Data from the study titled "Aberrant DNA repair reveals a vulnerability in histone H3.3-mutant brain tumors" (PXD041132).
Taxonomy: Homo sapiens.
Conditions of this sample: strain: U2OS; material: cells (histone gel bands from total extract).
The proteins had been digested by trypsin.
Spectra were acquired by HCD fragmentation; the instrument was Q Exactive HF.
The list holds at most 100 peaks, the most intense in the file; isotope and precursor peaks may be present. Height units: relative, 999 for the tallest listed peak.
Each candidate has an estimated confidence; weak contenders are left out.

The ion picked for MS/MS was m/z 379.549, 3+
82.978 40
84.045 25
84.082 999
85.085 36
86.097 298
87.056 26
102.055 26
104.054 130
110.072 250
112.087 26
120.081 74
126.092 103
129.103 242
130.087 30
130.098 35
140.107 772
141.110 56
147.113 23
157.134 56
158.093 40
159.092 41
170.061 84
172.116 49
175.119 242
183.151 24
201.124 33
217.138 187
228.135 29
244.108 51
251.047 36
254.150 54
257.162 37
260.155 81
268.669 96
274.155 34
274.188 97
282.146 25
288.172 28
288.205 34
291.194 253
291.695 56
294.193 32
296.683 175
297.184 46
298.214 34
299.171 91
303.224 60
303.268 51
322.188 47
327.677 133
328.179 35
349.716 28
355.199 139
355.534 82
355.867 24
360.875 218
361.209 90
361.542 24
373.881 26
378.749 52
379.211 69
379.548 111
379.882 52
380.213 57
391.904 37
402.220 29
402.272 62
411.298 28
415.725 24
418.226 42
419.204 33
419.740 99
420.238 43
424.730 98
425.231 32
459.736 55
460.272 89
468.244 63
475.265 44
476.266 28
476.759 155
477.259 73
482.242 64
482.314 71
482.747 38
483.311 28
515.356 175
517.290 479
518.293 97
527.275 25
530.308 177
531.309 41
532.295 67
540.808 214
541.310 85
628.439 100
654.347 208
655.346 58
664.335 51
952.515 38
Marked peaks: 175.12 = y1 +R; 274.19 = y2 +V; 460.27 = y3 +W; 517.29 = y4 +G; 654.35 = y5 +H; 327.68 = y5²⁺; 419.74 = y6²⁺ +K(+56.03); 952.52 = y7 +N; 476.76 = y7²⁺; 299.17 = b2 +K(+56.03)N; 158.09 = y1-NH3; 257.16 = y2-NH3; 468.24 = y7-NH3²⁺; 282.15 = b2-NH3; 157.13 = a1; 379.55 = prec³⁺; 379.21 = internal-K(+56.03)HG; 87.06 = immonium N; 110.07 = immonium H; 112.09 = immonium R-NH3; 159.09 = immonium W; 328.18 = y5²⁺ iso1; 379.88 = prec³⁺ iso1; 380.21 = prec³⁺ iso2; 420.24 = y6²⁺ iso1; 477.26 = y7²⁺ iso1; 518.29 = y4 iso1; 655.35 = y5 iso1
Hits:
1. K(+56.03)NK(+56.03)HGWVR, probability 85%
2. (+56.03)-KNK(+56.03)HGWVR, probability 5%
Localization is not certain.
Chemical formula: C52H81N17O12
Calculated mass: 1135.6251 Da
Cleavages seen: 7 of 7
Residues whose order the peaks leave open: none